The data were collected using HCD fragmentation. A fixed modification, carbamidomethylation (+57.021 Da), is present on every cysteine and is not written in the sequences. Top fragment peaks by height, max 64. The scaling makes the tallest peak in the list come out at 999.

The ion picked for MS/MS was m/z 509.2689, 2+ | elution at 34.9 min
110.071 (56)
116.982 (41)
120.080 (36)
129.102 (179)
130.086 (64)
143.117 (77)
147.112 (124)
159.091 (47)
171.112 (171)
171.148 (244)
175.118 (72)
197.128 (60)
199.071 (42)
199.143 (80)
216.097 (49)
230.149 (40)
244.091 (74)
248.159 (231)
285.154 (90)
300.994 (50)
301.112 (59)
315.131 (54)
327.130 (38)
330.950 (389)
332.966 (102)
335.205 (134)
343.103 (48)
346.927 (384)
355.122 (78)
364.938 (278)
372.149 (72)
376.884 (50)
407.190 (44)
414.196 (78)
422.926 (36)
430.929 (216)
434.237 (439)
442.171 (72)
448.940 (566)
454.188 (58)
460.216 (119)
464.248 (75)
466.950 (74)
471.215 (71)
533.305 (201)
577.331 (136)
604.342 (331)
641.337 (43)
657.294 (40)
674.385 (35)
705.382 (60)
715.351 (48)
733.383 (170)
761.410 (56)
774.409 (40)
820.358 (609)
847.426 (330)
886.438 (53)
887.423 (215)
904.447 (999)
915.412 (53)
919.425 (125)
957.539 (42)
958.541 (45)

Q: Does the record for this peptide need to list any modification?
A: Modifications to report: none.

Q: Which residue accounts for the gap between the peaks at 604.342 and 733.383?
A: Between the peaks lies a gap of 129.041, matching glutamate (E), for which the residue mass is 129.043.

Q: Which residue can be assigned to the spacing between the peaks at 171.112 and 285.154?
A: The interval measures 114.042 and matches asparagine (N), residue mass 114.043.

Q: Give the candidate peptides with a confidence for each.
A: IGNEAVWTK - near certain

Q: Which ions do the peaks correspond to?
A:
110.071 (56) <?>
116.982 (41) <?>
120.080 (36) <?>
129.102 (179) <y1-18>
130.086 (64) <y1-17>
143.117 (77) <a2>
147.112 (124) <y1>
159.091 (47) <immonium W>
171.112 (171) <b2>
171.148 (244) <?>
175.118 (72) <?>
197.128 (60) <?>
199.071 (42) <?>
199.143 (80) <?>
216.097 (49) <int NE-28>
230.149 (40) <y2-18>
244.091 (74) <int NE>
248.159 (231) <y2>
285.154 (90) <b3>
300.994 (50) <?>
301.112 (59) <int GNE>
315.131 (54) <?>
327.130 (38) <?>
330.950 (389) <?>
332.966 (102) <?>
335.205 (134) <?>
343.103 (48) <?>
346.927 (384) <?>
355.122 (78) <?>
364.938 (278) <?>
372.149 (72) <int GNEA>
376.884 (50) <?>
407.190 (44) <?>
414.196 (78) <b4>
422.926 (36) <?>
430.929 (216) <?>
434.237 (439) <y3>
442.171 (72) <?>
448.940 (566) <?>
454.188 (58) <?>
460.216 (119) <?>
464.248 (75) <?>
466.950 (74) <?>
471.215 (71) <?>
533.305 (201) <y4>
577.331 (136) <?>
604.342 (331) <y5>
641.337 (43) <?>
657.294 (40) <?>
674.385 (35) <?>
705.382 (60) <?>
715.351 (48) <?>
733.383 (170) <y6>
761.410 (56) <?>
774.409 (40) <?>
820.358 (609) <?>
847.426 (330) <y7>
886.438 (53) <y8-18>
887.423 (215) <y8-17>
904.447 (999) <y8>
915.412 (53) <?>
919.425 (125) <?>
957.539 (42) <?>
958.541 (45) <?>

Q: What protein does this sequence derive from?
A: Secernin-2 (SCRN2, Q96FV2), residues 95 to 103.

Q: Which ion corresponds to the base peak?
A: The peak at m/z 904.447 is the ion y8, which here means the last 8 residues (GNEAVWTK), charge 1+.